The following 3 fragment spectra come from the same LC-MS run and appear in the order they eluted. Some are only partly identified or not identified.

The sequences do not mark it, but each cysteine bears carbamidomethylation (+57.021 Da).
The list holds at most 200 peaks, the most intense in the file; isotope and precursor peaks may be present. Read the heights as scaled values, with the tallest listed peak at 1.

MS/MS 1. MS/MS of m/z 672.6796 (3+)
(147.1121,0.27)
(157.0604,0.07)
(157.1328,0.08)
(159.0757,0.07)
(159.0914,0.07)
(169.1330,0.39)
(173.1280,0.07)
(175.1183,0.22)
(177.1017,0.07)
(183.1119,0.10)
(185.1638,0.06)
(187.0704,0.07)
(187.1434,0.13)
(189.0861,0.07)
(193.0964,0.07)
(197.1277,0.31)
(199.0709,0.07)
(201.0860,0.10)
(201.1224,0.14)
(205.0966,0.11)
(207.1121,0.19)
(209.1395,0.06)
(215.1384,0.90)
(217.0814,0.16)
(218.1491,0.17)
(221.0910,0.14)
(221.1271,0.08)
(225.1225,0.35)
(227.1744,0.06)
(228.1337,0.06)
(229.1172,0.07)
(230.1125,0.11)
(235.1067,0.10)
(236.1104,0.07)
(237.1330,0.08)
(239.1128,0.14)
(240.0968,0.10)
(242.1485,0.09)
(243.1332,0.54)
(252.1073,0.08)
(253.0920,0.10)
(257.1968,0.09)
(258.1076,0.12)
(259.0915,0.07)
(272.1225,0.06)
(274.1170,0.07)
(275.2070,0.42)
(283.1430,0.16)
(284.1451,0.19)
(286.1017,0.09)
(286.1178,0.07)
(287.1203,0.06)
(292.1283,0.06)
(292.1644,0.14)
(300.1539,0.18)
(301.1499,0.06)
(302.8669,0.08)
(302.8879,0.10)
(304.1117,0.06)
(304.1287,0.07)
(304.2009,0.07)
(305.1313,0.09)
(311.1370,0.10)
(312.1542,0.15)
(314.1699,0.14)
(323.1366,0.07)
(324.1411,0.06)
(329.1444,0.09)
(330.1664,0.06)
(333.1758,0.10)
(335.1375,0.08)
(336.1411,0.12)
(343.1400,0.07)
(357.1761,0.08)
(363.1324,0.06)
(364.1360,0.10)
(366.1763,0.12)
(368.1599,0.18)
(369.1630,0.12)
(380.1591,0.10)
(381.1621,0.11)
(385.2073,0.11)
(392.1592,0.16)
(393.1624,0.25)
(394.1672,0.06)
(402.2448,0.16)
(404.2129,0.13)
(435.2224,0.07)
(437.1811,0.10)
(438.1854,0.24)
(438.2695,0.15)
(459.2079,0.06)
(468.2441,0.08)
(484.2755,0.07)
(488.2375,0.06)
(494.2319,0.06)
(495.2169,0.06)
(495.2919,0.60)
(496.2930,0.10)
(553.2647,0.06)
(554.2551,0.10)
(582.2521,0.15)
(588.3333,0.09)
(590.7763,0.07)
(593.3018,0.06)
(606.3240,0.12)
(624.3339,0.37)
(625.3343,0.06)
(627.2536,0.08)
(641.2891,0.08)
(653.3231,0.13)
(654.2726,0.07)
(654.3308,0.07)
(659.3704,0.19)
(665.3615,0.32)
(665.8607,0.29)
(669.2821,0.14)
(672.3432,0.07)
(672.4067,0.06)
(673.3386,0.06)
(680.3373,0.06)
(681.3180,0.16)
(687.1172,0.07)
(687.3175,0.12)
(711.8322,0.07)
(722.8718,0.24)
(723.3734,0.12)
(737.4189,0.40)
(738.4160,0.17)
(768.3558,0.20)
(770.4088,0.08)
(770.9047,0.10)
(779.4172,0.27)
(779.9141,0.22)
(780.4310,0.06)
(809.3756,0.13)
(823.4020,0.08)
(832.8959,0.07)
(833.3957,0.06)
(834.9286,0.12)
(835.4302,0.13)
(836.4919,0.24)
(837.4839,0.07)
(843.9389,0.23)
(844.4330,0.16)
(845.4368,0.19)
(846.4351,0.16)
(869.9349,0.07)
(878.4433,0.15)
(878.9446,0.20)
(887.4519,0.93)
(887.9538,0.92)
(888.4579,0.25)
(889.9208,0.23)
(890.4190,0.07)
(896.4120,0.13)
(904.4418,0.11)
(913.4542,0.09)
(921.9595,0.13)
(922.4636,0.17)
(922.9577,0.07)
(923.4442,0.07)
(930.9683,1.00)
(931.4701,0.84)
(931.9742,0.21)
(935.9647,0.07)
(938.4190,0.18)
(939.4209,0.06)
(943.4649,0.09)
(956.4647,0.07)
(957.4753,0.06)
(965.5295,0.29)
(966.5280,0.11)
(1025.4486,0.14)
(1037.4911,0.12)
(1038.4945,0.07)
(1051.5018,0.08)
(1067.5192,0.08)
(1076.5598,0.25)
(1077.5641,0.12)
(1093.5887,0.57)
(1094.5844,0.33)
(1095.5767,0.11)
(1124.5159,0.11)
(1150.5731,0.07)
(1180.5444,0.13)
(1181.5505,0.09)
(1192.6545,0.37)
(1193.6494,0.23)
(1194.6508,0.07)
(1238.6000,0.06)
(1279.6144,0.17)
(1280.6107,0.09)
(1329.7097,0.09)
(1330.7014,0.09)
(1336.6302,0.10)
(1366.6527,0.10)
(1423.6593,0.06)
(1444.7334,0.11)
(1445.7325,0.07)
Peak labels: none
Assignment: unidentified
Neutral mass: 2015.017 Da

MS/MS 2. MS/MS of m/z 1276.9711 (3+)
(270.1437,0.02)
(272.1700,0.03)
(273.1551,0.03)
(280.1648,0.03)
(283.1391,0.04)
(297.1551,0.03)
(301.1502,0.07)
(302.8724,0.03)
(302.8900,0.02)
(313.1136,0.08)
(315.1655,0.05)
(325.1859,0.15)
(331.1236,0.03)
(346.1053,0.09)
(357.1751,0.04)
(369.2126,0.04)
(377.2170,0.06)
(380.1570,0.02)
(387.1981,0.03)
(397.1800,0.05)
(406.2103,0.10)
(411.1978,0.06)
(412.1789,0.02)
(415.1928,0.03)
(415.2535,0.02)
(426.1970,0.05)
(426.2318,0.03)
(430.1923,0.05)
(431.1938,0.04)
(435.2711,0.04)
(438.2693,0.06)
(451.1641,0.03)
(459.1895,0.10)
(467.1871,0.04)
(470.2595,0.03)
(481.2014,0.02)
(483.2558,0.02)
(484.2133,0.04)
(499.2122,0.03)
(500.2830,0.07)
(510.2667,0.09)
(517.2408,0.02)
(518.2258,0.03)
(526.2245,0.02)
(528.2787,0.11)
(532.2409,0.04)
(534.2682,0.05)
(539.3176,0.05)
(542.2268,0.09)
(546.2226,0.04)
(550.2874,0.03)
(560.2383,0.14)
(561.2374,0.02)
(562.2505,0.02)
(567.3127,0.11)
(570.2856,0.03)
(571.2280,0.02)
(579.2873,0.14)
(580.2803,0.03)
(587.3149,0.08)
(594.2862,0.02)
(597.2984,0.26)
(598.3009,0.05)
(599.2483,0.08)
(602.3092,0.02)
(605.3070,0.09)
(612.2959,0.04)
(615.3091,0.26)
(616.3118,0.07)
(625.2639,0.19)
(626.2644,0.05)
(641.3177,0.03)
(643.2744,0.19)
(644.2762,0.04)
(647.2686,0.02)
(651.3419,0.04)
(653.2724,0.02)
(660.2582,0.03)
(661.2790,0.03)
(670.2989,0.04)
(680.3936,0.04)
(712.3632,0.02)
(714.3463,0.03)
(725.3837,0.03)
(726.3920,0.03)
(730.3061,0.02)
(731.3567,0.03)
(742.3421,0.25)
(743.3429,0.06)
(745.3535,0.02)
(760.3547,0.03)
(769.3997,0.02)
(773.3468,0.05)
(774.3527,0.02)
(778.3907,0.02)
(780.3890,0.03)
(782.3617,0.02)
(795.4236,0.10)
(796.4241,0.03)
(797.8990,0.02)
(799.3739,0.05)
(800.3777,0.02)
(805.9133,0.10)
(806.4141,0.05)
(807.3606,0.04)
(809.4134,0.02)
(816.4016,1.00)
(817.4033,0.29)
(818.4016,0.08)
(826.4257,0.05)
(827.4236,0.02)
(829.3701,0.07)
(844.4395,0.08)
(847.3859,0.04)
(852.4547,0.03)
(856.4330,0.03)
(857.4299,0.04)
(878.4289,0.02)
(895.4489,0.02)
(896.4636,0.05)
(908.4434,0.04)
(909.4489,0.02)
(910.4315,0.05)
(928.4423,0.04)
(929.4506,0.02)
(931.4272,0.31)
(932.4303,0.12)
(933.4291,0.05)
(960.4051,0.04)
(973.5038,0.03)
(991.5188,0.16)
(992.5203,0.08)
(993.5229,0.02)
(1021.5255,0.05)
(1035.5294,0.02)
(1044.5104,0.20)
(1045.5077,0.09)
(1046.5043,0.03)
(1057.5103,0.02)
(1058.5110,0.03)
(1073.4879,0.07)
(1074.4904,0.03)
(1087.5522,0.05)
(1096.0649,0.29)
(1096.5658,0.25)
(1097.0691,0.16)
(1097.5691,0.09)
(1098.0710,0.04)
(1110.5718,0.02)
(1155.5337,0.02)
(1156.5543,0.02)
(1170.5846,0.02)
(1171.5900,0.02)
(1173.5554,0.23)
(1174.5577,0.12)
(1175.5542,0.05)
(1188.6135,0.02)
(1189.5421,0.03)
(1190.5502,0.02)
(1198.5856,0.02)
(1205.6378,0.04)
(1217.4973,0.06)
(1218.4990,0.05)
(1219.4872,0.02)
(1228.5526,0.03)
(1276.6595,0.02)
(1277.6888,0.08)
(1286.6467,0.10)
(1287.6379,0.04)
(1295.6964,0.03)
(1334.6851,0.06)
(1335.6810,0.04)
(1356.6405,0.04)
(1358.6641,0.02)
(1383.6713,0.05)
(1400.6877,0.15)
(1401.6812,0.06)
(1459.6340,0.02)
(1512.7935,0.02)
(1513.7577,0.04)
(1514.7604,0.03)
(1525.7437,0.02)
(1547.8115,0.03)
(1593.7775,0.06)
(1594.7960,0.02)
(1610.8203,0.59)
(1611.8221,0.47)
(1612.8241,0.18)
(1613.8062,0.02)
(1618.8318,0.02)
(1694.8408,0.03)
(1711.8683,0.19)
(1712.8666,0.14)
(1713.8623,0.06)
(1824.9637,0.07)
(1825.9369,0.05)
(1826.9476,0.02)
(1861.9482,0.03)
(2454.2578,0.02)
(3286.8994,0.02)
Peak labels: 406.21 [y3 +CVK]; 534.27 [y4 +Q]; 605.31 [y5 +A]; 816.40 [y7 +PN]; 931.43 [y8 +D]; 1044.51 [y9 +I]; 1286.65 [y11 +LE]; 1400.69 [y12 +N]; 1513.76 [y13 +L]; 1610.82 [y14 +P]; 805.91 [y14^2]; 1711.87 [y15 +T]; 856.43 [y15^2]; 1824.96 [y16 +L]; 301.15 [b4]; 415.19 [b6 +GG]; 528.28 [b7 +L]; 615.31 [b8 +S]; 712.36 [b9 +P]; 1173.56 [b13]; 517.24 [y4-NH3]; 799.37 [y7-NH3]; 1383.67 [y12-NH3]; 1593.78 [y14-NH3]; 1694.84 [y15-NH3]; 1861.95 [y36-H2O^2]; 283.14 [b4-H2O]; 397.18 [b6-H2O]; 510.27 [b7-H2O]; 597.30 [b8-H2O]; 1155.53 [b13-H2O]; 273.16 [a4]; 387.20 [a6]; 500.28 [a7]; 587.31 [a8]; 315.17 [internal GGLS]; 325.19 [internal PLN]; 357.18 [internal NLE]; 411.20 [internal PNAQ]; 415.25 [internal ITTV]; 426.23 [internal TPLN]; 438.27 [internal PLNL]; 470.26 [internal LNLE]; 567.31 [internal PLNLE]; 571.23 [internal PNAQC]; 670.30 [internal PNAQCV]; 680.39 [internal PLNLEI]; 598.30 [b8-H2O M+1]; 616.31 [b8 M+1]; 800.38 [y7-NH3 M+1]; 806.41 [y14^2 M+1]; 817.40 [y7 M+1]; 818.40 [y7 M+2]; 932.43 [y8 M+1]; 933.43 [y8 M+2]; 1045.51 [y9 M+1]; 1046.50 [y9 M+2]; 1174.56 [b13 M+1]; 1175.55 [b13 M+2]; 1401.68 [y12 M+1]; 1514.76 [y13 M+1]; 1611.82 [y14 M+1]; 1612.82 [y14 M+2]; 1712.87 [y15 M+1]; 1713.86 [y15 M+2]
Assignment: SGGVGGLSPSCITTVSVN[+0.9840]ESLLTPLNLEIDPNAQCVK at M+1
Reliability: favoured
Runners-up: SGGVGGLSPSCITTVSVNESLLTPLNLEIDPNAQCVK at M+2 [outside chance]
A deamidated peptide is hard to tell from a heavier isotope of the unmodified one.
Neutral mass: 3827.891 Da (M+1 peak)

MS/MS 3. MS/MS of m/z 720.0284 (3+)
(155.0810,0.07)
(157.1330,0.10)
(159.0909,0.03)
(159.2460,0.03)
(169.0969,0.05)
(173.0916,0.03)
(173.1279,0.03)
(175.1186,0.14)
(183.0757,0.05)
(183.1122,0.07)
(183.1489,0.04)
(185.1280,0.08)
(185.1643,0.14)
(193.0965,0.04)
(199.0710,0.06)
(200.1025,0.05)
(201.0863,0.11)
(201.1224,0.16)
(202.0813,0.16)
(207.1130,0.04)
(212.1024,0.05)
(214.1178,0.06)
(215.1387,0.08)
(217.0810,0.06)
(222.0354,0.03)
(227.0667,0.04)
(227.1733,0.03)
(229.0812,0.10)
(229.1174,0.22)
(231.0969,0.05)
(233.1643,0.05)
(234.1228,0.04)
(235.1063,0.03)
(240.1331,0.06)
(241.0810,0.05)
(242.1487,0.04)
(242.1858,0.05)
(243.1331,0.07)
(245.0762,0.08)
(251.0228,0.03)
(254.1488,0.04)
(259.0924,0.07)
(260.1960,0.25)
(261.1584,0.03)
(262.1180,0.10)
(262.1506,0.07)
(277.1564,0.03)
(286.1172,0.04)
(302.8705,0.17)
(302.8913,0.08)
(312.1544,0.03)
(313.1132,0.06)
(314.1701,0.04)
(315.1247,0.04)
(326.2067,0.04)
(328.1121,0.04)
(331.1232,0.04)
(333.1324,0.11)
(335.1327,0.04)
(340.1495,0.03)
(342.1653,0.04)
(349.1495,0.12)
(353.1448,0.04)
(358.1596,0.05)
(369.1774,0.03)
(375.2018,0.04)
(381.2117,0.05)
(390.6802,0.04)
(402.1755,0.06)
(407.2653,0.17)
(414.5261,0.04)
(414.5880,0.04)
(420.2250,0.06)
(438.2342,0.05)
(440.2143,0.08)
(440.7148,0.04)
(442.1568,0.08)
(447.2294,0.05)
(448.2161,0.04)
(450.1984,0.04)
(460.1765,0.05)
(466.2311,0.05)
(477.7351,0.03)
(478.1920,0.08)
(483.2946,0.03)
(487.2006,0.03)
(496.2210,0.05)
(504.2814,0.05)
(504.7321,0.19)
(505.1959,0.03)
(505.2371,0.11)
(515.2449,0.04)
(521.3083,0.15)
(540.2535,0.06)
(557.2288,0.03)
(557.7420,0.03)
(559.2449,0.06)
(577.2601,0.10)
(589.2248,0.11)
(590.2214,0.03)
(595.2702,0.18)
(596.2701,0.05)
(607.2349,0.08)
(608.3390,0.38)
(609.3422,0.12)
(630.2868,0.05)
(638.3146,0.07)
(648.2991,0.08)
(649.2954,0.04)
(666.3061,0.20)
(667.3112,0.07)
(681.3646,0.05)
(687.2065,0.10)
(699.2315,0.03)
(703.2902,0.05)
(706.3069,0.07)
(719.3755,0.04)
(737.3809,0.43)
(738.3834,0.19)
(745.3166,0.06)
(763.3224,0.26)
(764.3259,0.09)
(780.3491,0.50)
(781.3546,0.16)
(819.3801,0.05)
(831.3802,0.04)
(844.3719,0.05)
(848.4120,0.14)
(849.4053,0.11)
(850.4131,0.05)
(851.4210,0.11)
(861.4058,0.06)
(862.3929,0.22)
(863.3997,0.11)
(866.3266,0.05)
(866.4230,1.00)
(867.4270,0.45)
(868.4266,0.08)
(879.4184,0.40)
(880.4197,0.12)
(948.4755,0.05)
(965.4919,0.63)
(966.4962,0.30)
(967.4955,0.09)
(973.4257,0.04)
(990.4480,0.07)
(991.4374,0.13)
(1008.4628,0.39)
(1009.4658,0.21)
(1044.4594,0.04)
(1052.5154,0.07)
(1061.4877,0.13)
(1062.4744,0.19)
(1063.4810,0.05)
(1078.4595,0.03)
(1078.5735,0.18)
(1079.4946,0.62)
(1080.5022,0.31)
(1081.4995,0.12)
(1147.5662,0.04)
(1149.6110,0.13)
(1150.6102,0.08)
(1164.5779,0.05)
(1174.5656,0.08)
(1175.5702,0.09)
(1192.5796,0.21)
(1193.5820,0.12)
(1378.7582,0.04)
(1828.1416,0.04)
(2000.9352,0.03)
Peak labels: 175.12 [y1 +R]; 353.14 [b3 +KSD[+21.9819]]; 466.23 [b4 +L]; 595.27 [b5 +E]; 666.31 [b6 +A]; 780.35 [b7 +N]; 390.68 [b7^2]; 879.42 [b8 +V]; 440.21 [b8^2]; 1008.46 [b9 +E]; 504.73 [b9^2]; 1079.49 [b10 +A]; 540.25 [b10^2]; 1192.58 [b11 +L]; 862.39 [b16^2]; 948.48 [y8-H2O]; 335.13 [b3-H2O]; 448.22 [b4-H2O]; 577.26 [b5-H2O]; 648.30 [b6-H2O]; 763.32 [b7-NH3]; 861.41 [b8-H2O]; 990.45 [b9-H2O]; 991.44 [b9-NH3]; 496.22 [b9-NH3^2]; 1061.49 [b10-H2O]; 1062.47 [b10-NH3]; 1174.57 [b11-H2O]; 1175.57 [b11-NH3]; 438.23 [a4]; 638.31 [a6]; 851.42 [a8]; 314.17 [internal LEA]; 340.15 [internal VEE-H2O]; 358.16 [internal VEE]; 440.71 [b8^2 M+1]; 505.24 [b9^2 M+1]; 596.27 [b5 M+1]; 667.31 [b6 M+1]; 764.33 [b7-NH3 M+1]; 781.35 [b7 M+1]; 880.42 [b8 M+1]; 1009.47 [b9 M+1]; 1063.48 [b10-NH3 M+1]; 1080.50 [b10 M+1]; 1081.50 [b10 M+2]; 1193.58 [b11 M+1]
Assignment: KSDLEANVEALVEESSFLR with a sodium ion in place of a proton (+21.982 Da); the site is not settled
Reliability: probable
Neutral mass: 2157.063 Da

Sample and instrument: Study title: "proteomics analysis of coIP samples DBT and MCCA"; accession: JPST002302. In terms of species, the sample is from Mus musculus. Sample details: treatment: anti-MCCA antibody pull-down. The proteins had been digested by trypsin. Run on Q Exactive, fragmented with HCD.